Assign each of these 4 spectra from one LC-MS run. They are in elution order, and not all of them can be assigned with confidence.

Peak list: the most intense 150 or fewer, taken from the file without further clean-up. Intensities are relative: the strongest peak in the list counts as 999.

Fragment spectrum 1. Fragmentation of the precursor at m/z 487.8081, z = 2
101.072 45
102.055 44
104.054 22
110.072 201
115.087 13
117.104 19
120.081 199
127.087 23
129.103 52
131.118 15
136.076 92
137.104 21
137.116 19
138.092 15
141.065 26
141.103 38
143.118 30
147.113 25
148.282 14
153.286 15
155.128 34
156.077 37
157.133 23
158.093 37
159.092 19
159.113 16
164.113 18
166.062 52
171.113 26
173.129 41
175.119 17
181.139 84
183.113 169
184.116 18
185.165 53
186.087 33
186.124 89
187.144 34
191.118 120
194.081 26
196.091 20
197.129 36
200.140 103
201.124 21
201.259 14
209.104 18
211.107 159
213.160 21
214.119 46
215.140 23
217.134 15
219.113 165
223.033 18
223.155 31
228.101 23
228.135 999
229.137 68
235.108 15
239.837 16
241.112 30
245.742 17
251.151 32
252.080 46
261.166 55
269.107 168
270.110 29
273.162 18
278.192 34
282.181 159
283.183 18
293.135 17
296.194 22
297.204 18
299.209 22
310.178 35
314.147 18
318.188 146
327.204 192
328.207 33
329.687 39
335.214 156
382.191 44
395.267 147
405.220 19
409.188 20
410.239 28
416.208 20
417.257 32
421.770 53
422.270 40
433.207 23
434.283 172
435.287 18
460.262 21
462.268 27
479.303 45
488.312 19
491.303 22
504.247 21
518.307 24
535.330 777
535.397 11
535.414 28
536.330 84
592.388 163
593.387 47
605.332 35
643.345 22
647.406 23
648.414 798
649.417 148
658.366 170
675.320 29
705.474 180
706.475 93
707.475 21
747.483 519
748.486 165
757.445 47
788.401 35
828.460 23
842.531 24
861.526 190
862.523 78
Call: LNVITVGPR(+6) (99%)
Monoisotopic mass: 973.6016 Da
Protein match: Catalase (CAT, P04040)
Protein positions: 39-47
Peak assignments: y1 181.14 | y2 278.19 | y3 335.21 | y4 434.28 | y5 535.33 | y6 648.41 | y7 747.48 | y8 861.53 | b2 228.14 | b3 327.20 | y1-NH3 164.11 | y2-NH3 261.17 | y3-NH3 318.19 | y4-NH3 417.26 | y5-NH3 518.31 | b2-NH3 211.11 | b3-NH3 310.18 | a2 200.14 | a3 299.21 | internal-TV-CO 173.13 | internal-TV-H2O 183.11 | internal-VI-CO 185.17 | internal-NV-CO 186.12 | internal-IT-CO 187.14 | internal-IT-H2O 197.13 | internal-TV 201.12 | internal-VI 213.16 | internal-NV 214.12 | internal-IT 215.14 | internal-TV-H2O 13C 184.12 | b2 13C 229.14 | b3 13C 328.21 | y4 13C 435.29 | y5 13C 536.33 | y6 13C 649.42 | y7 13C 748.49 | y8 13C 862.52

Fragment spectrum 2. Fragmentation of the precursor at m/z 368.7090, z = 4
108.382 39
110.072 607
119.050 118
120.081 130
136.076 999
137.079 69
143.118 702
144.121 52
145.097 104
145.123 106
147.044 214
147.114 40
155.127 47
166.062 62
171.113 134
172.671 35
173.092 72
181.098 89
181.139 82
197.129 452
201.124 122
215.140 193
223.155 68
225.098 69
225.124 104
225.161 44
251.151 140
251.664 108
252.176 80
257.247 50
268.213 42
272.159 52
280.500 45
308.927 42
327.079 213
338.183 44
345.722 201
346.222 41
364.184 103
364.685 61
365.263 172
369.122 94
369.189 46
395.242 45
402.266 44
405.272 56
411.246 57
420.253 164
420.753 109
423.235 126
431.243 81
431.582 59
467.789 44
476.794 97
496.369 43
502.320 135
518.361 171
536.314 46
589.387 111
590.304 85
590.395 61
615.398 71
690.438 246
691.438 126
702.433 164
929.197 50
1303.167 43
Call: YQDIIHSIHLAR(+6) (99%)
Monoisotopic mass: 1470.8039 Da
Protein match: Tyrosine-protein kinase BAZ1B (BAZ1B, Q9UIG0)
Protein positions: 1025-1036
Peak assignments: y1 181.14 | y2 252.18 | y3 365.26 | y4 502.32 | y4 2+ 251.66 | y5 615.40 | y6 702.43 | y7 2+ 420.25 | y7 3+ 280.50 | y8 2+ 476.79 | y7-H2O 2+ 411.25 | y8-H2O 2+ 467.79 | internal-IHS 338.18 | H immonium 110.07 | Y immonium 136.08 | Y immonium 13C 137.08 | y7 2+ 13C 420.75

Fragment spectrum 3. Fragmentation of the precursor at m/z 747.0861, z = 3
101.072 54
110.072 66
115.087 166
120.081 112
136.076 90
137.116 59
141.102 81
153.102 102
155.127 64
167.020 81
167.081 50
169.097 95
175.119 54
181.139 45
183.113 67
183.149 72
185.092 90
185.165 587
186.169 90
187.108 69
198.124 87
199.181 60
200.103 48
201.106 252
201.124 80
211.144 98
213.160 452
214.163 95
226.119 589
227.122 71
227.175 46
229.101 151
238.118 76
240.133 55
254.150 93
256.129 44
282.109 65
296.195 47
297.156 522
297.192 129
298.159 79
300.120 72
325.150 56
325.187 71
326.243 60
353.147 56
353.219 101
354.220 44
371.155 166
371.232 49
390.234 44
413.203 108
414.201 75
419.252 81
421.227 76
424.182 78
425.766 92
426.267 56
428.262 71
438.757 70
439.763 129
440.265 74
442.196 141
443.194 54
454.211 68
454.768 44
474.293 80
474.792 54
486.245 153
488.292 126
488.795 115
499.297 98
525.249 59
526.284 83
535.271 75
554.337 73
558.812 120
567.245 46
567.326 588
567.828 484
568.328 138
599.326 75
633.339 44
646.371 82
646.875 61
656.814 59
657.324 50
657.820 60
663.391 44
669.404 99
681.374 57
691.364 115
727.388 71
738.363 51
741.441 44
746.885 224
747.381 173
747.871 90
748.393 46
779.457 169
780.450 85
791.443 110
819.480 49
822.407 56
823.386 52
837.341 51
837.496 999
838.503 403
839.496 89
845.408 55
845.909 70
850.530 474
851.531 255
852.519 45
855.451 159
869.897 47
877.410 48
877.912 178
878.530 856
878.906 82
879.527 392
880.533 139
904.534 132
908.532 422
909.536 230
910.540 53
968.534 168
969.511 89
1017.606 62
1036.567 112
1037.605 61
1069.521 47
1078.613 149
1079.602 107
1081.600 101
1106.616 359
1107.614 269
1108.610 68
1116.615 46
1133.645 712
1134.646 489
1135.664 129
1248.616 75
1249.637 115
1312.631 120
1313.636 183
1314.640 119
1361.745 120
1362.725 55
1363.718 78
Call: AAGR(me2)GIPAGVPMPQAPAGLAGPVR (35%)
Peak assignments: y1 175.12 | y4 428.26 | y5 499.30 | y7 669.40 | y9 837.50 | y9 2+ 419.25 | y10 908.53 | y10 2+ 454.77 | y12 1133.65 | y12 2+ 567.33 | y14 1361.75 | y14 2+ 681.37 | b3 200.10 | b6 554.34 | b9 779.46 | b9 2+ 390.23 | b10 878.53 | b10 2+ 439.76 | b11 2+ 488.29 | b12 1106.62 | y12-NH3 1116.62 | y12-NH3 2+ 558.81 | a2 115.09 | a10 850.53 | internal-PAG 226.12 | internal-APA 240.13 | internal-GVP 254.15 | internal-PQA 297.16 | internal-PAGV 325.19 | internal-PMPQ 454.21 | internal-PMPQA 525.25 | Q immonium 101.07 | internal-PAG 13C 227.12 | internal-PQA 13C 298.16 | b10 2+ 13C 440.27 | b11 2+ 13C 488.80 | y12 2+ 13C 567.83 | y12 2+ 13C2 568.33 | y9 13C 838.50 | a10 13C 851.53 | b10 13C 879.53 | b10 13C2 880.53 | y10 13C 909.54 | y10 13C2 910.54 | b12 13C 1107.61 | b12 13C2 1108.61 | y12 13C 1134.65

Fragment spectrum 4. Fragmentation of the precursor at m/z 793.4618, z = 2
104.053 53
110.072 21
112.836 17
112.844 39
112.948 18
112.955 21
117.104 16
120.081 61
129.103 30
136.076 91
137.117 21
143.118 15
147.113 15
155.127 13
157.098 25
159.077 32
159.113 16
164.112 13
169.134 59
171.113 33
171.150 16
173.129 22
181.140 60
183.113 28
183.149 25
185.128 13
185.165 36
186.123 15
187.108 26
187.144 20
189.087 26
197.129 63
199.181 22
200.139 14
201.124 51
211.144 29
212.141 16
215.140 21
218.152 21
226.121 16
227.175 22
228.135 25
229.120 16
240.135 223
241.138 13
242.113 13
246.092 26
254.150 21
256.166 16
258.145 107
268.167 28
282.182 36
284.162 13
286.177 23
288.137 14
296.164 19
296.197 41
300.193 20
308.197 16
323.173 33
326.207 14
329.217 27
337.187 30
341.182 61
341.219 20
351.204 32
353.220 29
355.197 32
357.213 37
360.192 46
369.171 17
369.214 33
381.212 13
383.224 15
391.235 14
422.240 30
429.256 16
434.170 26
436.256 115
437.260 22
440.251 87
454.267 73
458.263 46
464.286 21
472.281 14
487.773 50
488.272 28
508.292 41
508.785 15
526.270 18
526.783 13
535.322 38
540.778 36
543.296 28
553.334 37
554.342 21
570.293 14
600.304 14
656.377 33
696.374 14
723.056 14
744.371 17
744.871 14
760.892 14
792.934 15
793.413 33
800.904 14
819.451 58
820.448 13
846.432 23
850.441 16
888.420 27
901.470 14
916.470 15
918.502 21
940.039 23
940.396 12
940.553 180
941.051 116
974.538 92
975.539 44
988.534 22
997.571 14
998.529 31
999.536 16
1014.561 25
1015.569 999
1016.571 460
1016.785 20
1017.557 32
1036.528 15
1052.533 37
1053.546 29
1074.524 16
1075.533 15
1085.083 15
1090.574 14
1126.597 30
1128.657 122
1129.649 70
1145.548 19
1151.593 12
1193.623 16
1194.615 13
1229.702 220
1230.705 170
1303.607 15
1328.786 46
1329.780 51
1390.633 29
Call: ASVVTLPVYLNFTR(+6) (90%)
Monoisotopic mass: 1584.8971 Da
Protein match: Cytoplasmic dynein 1 heavy chain 1 (DYNC1H1, Q14204)
Protein positions: 4602-4615
Peak assignments: y1 181.14 | y2 282.18 | y3 429.26 | y4 543.30 | y5 656.38 | y6 819.45 | y7 918.50 | y8 1015.57 | y8 2+ 508.29 | y9 1128.66 | y10 1229.70 | y11 1328.79 | b2 159.08 | b3 258.15 | b4 357.21 | b5 458.26 | y1-NH3 164.11 | y4-NH3 526.27 | y8-H2O 997.57 | y8-NH3 998.53 | b3-H2O 240.14 | b5-H2O 440.25 | b6-H2O 553.33 | a4 329.22 | internal-SV-CO 159.11 | internal-PV-CO 169.13 | internal-VT-CO 173.13 | internal-VT-H2O 183.11 | internal-LP-CO 183.15 | internal-SV 187.11 | internal-TL-CO 187.14 | internal-PV 197.13 | internal-LN-CO 200.14 | internal-VT 201.12 | internal-LP 211.14 | internal-TL 215.14 | internal-LN 228.14 | internal-SVV-H2O 268.17 | internal-SVV 286.18 | internal-VVT 300.19 | internal-PVY 360.19 | F immonium 120.08 | Y immonium 136.08 | b3-H2O 13C 241.14 | b6-H2O 13C 554.34 | y6 13C 820.45 | y8-NH3 13C 999.54 | y8 13C 1016.57 | y10 13C 1230.71 | y11 13C 1329.78

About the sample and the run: Sample origin: Homo sapiens. Gastric cancer cell lysates mixed with a heavy SILAC-labelled reference proteome, digested, peptides fractionated, and fractions analysed by LC-MS/MS on a Q Exactive. Sample conditions: strain: SNU-1; material: cells; health: stomach cancer; fraction: fraction 7. Protein digestion was performed with trypsin. Fragmentation was carried out by HCD, with Q Exactive as the instrument.